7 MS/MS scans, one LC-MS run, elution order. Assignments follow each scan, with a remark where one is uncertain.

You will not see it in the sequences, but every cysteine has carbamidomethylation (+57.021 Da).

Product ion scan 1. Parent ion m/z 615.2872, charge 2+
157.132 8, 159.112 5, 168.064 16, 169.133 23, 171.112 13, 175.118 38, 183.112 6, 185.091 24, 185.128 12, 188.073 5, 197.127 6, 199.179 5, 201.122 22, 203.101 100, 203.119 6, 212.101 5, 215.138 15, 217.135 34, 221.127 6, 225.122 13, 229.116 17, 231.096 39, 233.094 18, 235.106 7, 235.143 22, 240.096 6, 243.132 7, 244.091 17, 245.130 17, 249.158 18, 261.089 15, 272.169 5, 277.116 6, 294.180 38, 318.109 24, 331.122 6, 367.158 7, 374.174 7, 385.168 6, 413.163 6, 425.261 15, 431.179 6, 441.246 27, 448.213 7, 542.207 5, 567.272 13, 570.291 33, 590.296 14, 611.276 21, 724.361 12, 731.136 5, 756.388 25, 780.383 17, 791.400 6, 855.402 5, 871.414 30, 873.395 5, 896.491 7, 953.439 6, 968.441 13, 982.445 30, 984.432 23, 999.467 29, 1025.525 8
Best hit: IMEMIYGTDR isolated at M+1 (almost certain, 99%)
Chemical formula: C52H85N13O17S2
Fragment annotation: {"175.118": "y1", "448.213": "y4", "611.276": "y5", "724.361": "y6", "855.402": "y7", "984.432": "y8", "245.130": "b2", "374.174": "b3", "217.135": "a2"}

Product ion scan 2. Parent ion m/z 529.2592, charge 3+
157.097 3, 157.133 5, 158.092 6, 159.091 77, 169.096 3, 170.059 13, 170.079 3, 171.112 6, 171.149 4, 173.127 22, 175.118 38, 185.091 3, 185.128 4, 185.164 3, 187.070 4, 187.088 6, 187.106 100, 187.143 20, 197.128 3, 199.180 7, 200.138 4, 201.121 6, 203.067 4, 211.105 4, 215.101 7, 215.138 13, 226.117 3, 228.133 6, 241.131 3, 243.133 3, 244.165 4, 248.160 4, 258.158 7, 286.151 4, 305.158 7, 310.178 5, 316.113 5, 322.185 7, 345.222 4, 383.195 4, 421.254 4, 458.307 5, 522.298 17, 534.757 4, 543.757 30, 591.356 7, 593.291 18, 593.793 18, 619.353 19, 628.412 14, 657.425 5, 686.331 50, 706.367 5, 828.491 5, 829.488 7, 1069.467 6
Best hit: DVWVATGESPTVFR + a sodium ion in place of a proton (+21.982 Da) (site open) (highly likely, 90%)
Fragment annotation: {"175.118": "y1", "322.185": "y2", "421.254": "y3", "522.298": "y4", "619.353": "y5", "310.178": "y5++", "543.757": "y10++", "593.291": "y11++", "686.331": "y12++", "215.101": "b2", "158.092": "y1-NH3", "305.158": "y2-NH3", "1069.467": "y10-NH3", "534.757": "y10-H2O++", "187.106": "a2", "157.097": "internal SP-CO", "171.112": "internal VA", "173.127": "internal TV-CO", "185.091": "internal SP", "201.121": "internal TV", "258.158": "internal VW-CO", "286.151": "internal VW", "159.091": "imm(W)", "593.793": "y11++ M+1"}

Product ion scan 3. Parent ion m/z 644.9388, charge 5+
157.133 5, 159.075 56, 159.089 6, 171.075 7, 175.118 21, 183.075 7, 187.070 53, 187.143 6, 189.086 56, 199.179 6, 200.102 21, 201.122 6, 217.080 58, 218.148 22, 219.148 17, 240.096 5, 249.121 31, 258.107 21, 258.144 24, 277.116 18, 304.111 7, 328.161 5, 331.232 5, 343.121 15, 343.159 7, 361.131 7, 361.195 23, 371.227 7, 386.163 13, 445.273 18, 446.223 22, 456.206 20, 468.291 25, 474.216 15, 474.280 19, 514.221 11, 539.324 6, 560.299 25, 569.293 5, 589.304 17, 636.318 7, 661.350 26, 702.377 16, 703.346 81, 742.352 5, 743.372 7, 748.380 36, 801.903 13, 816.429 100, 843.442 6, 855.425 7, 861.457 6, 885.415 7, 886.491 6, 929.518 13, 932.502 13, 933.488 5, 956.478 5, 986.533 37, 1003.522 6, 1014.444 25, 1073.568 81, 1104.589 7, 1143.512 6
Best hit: DAAQQAGIFHHLITLPTYHTAALSTDNLAK isolated at M+2 (almost certain, 99%)
Chemical formula: C144H224N40O44
Fragment annotation: {"218.148": "y2", "331.232": "y3", "445.273": "y4", "560.299": "y5", "661.350": "y6", "748.380": "y7", "861.457": "y8", "932.502": "y9", "1104.589": "y11", "801.903": "y15++", "187.070": "b2", "258.107": "b3", "386.163": "b4", "514.221": "b5", "201.122": "y2-NH3", "843.442": "y8-H2O", "240.096": "b3-H2O", "636.318": "b12-H2O++", "743.372": "b14-H2O++", "159.075": "a2", "304.111": "internal STD", "328.161": "internal AQQ", "343.159": "internal DNL"}

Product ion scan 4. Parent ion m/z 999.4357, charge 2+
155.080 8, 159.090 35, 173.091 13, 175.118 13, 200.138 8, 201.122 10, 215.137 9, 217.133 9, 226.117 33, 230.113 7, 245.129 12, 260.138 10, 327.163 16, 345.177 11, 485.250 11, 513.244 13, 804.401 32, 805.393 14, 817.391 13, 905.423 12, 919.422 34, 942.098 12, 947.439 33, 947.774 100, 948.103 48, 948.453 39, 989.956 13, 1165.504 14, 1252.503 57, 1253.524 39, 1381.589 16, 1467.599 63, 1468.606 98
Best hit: ATATWSQSMDDFSFFTR (highly likely, 90%)
Chemical formula: C89H124N22O29S
Precursor error: -2.8 ppm
Fragment annotation: {"175.118": "y1", "804.401": "y6", "919.422": "y7", "1165.504": "y9", "1467.599": "y12", "173.091": "b2", "345.177": "b4", "155.080": "b2-H2O", "226.117": "b3-H2O", "327.163": "b4-H2O", "513.244": "b5-H2O", "159.090": "imm(W)", "1468.606": "y12 M+1"}

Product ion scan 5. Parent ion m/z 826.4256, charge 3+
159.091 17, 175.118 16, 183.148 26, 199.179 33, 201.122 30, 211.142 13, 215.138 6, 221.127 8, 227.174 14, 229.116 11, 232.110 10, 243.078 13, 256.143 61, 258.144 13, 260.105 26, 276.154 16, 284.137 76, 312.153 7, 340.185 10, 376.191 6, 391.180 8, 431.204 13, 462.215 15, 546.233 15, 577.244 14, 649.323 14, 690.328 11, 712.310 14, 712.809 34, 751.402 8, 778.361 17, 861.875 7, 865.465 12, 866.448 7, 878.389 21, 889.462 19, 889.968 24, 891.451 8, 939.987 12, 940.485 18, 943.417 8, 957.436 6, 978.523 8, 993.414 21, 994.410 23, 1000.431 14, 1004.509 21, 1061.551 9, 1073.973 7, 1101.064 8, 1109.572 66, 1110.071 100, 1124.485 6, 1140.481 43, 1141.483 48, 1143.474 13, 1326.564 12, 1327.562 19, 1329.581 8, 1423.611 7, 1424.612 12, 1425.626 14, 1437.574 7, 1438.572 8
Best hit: VCPIETPEGPNIGLINSLASFAR plus a sodium ion in place of a proton (+21.982 Da), site not determined (about even, 40%); alternatively other (about even, 60%)
Fragment annotation: {"175.118": "y1", "276.154": "y5++", "751.402": "y7", "865.465": "y8", "978.523": "y9", "889.462": "y17++", "939.987": "y18++", "1004.509": "y19++", "1109.572": "y21++", "260.105": "b2", "376.191": "y3-NH3", "1101.064": "y21-NH3++", "232.110": "a2", "889.968": "y17++ M+1", "940.485": "y18++ M+1", "1110.071": "y21++ M+1"}

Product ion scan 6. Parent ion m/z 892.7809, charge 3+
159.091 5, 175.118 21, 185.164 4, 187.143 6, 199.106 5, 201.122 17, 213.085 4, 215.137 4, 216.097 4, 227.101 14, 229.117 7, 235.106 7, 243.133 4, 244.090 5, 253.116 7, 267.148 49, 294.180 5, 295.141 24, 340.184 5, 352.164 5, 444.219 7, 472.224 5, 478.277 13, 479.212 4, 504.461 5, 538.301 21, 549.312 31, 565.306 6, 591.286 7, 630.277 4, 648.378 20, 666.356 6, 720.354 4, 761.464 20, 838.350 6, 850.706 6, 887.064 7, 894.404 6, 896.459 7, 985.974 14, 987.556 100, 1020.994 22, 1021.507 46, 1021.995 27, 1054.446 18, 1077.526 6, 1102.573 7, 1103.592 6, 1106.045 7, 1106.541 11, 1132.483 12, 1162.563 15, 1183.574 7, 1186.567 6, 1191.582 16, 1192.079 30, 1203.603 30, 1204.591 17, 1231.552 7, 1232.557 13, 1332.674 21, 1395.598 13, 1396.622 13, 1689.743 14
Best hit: unassigned

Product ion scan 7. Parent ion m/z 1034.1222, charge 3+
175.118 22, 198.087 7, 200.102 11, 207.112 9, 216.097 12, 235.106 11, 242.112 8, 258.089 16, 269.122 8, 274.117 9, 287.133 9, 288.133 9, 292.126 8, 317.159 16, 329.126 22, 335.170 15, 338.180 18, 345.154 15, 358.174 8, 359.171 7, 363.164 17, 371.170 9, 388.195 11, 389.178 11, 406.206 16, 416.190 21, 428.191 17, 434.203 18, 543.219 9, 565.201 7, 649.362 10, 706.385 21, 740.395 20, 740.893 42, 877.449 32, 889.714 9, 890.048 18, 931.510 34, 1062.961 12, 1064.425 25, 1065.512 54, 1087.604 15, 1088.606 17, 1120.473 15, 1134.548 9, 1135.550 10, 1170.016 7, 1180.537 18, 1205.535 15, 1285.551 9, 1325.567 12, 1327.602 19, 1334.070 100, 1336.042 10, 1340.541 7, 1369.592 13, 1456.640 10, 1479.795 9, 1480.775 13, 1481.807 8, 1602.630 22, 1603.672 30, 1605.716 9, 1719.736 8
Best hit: AGSFAPCAVDEALADFEFDGMGNGPTLYR with a sodium ion in place of a proton (+21.982 Da) (unlocalised) (highly likely, 90%)
Fragment annotation: {"175.118": "y1", "338.180": "y2", "649.362": "y5", "706.385": "y6", "877.449": "y8", "1065.512": "y10", "1180.537": "y11", "1327.602": "y12", "1456.640": "y13", "1062.961": "y19++", "1120.473": "y20++", "1170.016": "y21++", "1205.535": "y22++", "1285.551": "y23++", "1334.070": "y24++", "1369.592": "y25++", "216.097": "b3", "363.164": "b4", "434.203": "b5", "1325.567": "y24-NH3++", "198.087": "b3-H2O", "345.154": "b4-H2O", "416.190": "b5-H2O", "335.170": "a4", "406.206": "a5", "207.112": "internal SF-CO", "235.106": "internal SF", "258.089": "internal PC", "269.122": "internal NGP", "274.117": "internal GSF-H2O", "292.126": "internal GSF", "329.126": "internal APC", "428.191": "internal PCAV", "543.219": "internal PCAVD"}

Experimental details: The protease here was trypsin. Instrument: Q Exactive.